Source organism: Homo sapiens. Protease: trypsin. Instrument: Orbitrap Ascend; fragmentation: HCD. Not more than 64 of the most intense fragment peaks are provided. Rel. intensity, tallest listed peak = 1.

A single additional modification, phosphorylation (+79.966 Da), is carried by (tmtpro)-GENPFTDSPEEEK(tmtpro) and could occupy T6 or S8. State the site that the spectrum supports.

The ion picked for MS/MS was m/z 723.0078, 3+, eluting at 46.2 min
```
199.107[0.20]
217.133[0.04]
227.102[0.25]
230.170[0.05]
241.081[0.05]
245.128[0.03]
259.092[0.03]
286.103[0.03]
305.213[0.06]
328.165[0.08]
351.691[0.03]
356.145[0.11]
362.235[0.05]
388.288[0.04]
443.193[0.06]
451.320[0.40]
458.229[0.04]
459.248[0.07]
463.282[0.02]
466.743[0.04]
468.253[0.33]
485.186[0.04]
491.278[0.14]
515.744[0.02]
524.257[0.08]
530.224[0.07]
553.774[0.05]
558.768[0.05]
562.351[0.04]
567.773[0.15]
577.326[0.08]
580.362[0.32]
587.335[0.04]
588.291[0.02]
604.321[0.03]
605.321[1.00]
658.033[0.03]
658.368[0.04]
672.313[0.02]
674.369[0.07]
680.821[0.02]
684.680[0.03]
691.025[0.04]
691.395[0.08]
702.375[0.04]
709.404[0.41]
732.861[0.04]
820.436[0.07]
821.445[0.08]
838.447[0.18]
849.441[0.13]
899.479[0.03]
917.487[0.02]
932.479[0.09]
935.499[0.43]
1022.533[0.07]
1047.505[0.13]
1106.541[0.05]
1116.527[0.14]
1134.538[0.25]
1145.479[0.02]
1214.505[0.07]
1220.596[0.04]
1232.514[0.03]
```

The fragment evidence, y_6 at 1022.533 and b_7 at 1145.479, agrees with T6 but not with S8. It is on T6, making the peptide (tmtpro)-GENPFT(ph)DSPEEEK(tmtpro).

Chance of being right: 0.99
Peak assignments:
- 199.107: PE-CO internal
- 217.133: PF-CO internal
- 227.102: PE internal
- 241.081: EE-H2O internal
- 245.128: PF internal
- 259.092: EE internal
- 305.213: tag ion
- 356.145: PEE internal
- 362.235: b_1
- 451.320: y_1
- 459.248: y_5-H2O++
- 463.282: a_2
- 468.253: y_5++
- 485.186: PEEE internal
- 491.278: b_2
- 562.351: y_2-H2O
- 577.326: a_3
- 580.362: y_2
- 588.291: b_3-NH3
- 605.321: b_3
- 691.395: y_3-H2O
- 702.375: b_4
- 709.404: y_3
- 732.861: y_10-H3PO4++
- 820.436: y_4-H2O
- 821.445: a_5
- 838.447: y_4
- 849.441: b_5
- 917.487: y_5-H2O
- 932.479: b_6-H3PO4
- 935.499: y_5
- 1022.533: y_6
- 1047.505: b_7-H3PO4
- 1134.538: b_8-H3PO4
- 1145.479: b_7
- 1214.505: b_8-H2O
- 1220.596: y_8-H3PO4
- 1232.514: b_8